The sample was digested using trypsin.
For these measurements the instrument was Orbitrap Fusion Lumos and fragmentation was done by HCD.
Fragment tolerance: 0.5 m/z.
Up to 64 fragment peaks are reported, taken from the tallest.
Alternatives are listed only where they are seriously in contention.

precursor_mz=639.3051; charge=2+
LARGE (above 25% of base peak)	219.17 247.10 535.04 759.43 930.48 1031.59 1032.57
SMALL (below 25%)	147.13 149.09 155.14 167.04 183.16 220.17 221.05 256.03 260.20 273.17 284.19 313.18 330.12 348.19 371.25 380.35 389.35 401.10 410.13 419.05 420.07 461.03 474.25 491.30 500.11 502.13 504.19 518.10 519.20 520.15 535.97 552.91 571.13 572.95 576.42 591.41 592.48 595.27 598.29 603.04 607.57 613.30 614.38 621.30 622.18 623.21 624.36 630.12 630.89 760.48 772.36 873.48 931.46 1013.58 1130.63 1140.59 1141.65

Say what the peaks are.
- 147.13: y1 +K
- 260.20: y2 +I
- 389.35: y3 +E
- 504.19: y4 +D
- 591.41: y5 +S
- 759.43: y7 +PA
- 380.35: y7^2+
- 873.48: y8 +N
- 930.48: y9 +G
- 1031.59: y10 +T
- 1130.63: y11 +V
- 247.10: b2 +M(ox)V
- 348.19: b3 +T
- 519.20: b5 +GN
- 1013.58: y10-H2O
- 330.12: b3-H2O
- 502.13: b5-NH3
- 598.29: b6-H2O
- 219.17: a2
- 491.30: a5
- 520.15: b5 iso1
- 592.48: y5 iso1
- 760.48: y7 iso1
- 931.46: y9 iso1
- 1032.57: y10 iso1

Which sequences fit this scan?
M(ox)VTGNPASDEIK (high)